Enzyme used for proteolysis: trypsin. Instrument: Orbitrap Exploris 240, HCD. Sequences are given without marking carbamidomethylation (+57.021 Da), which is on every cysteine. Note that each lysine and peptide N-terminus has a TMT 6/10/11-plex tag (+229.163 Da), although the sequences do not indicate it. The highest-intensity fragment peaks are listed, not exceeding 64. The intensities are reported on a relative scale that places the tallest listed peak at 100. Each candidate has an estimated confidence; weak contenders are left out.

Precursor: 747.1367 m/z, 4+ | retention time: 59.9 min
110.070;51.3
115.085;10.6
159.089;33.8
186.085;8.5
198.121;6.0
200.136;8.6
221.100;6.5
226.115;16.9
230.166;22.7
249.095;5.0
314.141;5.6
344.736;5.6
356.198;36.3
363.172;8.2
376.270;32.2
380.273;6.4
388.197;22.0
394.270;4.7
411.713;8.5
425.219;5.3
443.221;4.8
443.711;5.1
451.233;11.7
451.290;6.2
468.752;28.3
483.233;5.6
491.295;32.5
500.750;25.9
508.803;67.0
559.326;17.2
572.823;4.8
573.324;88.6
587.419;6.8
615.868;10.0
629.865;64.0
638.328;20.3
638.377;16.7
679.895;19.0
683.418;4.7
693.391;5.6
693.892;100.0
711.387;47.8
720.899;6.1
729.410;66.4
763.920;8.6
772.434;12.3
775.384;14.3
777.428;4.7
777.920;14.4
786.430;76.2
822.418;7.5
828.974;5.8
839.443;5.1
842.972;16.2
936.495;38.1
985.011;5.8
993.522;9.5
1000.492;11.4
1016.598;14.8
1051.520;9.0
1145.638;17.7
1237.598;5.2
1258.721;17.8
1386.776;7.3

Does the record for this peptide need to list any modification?
Yes. On the peptide: oxidation on M17.

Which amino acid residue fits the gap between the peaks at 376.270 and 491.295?
The gap equals 115.025 and corresponds to aspartate (D), which has a residue mass of 115.027.

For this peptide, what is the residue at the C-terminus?
K (lysine).

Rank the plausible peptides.
KTVNDELQANIWDPQHM(ox)DK
Assignment confidence: 99%

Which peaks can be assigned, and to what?
110.07 = imm. H | 159.09 = imm. W | 186.09 = int(AN) | 198.12 = int(PQ-CO) | 226.12 = int(PQ) | 230.17 = whole tag | 314.14 = int(QAN) | 344.74 = b2^2+ | 356.20 = y4-CH4SO^2+ | 363.17 = int(PQH) | 376.27 = y1 | 388.20 = y4^2+ | 394.27 = b3^2+ | 443.22 = y5-H2O^2+ | 443.71 = y5-NH3^2+ | 451.29 = b4^2+ | 468.75 = y6-CH4SO^2+ | 491.30 = y2 | 500.75 = y6^2+ | 508.80 = b5^2+ | 573.32 = b6^2+ | 587.42 = b1 | 629.87 = b7^2+ | 638.33 = y3 | 693.89 = b8^2+ | 711.39 = y4-CH4SO | 720.90 = b9-NH3^2+ | 729.41 = b9^2+ | 775.38 = y4 | 777.43 = b10-H2O^2+ | 777.92 = b10-NH3^2+ | 786.43 = b10^2+ | 839.44 = y5-CH4SO | 842.97 = b11^2+ | 936.50 = y6-CH4SO | 985.01 = b13-NH3^2+ | 993.52 = b13^2+ | 1000.49 = y6 | 1016.60 = b5 | 1051.52 = y7-CH4SO | 1145.64 = b6 | 1237.60 = y8-CH4SO | 1258.72 = b7 | 1386.78 = b8

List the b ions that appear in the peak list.
b1, b2, b3, b4, b5, b6, b7, b8, b9, b10, b11 and b13.

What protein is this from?
Protein EFR3 homolog B (Efr3b, Q6ZQ18), residues 177 to 195.

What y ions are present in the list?
y1, y2, y3, y4 and y6.